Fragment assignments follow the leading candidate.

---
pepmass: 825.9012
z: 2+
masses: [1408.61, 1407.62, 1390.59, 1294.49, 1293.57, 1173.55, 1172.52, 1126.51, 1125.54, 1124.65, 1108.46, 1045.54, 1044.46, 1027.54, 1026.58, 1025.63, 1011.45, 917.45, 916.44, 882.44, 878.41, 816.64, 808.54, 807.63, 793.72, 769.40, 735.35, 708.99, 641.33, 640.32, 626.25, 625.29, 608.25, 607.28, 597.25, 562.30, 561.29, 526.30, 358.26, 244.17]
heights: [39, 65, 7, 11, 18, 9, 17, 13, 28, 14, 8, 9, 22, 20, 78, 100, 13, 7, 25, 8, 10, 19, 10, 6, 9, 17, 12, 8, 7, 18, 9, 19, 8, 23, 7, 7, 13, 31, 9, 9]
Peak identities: 244.17 = y2+ | 358.26 = y3+ | 526.30 = y5+ | 607.28 = b5+ | 608.25 = b5+ isotope | 640.32 = y6+ | 641.33 = y6+ isotope | 708.99 = y12++ | 735.35 = b6+ | 769.40 = y7+ | 816.64 = parent-H2O++ | 882.44 = b7+ | 916.44 = y8+ | 917.45 = y8+ isotope | 1011.45 = b8+ | 1044.46 = y9+ | 1045.54 = y9+ isotope | 1108.46 = b9-NH3+ | 1125.54 = b9+ | 1126.51 = b9+ isotope | 1172.52 = y10+ | 1173.55 = y10+ isotope | 1293.57 = b11+ | 1294.49 = b11+ isotope | 1390.59 = b12-NH3+ | 1407.62 = b12+ | 1408.61 = b12+ isotope
Likeliest peptide: AYMLQQFENPANPK
Est. probability: 99%
Mass error: +0.4 ppm; Explained intensity: 60%; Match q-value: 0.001; Neutral mass: 1649.788 Da; Residues whose order the peaks leave open: A1-Y2, M3-L4, P10-A11, P13-K14

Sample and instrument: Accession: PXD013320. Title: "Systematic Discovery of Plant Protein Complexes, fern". Sampled organism(s): Ceratopteris richardii. Recorded for this sample: run type: fraction series; material: frond extract; extract: native extract, size exclusion chromatography. The protease used was trypsin. The measurements were made on Orbitrap Fusion. The fragment scans are low resolution (about ±0.5 m/z).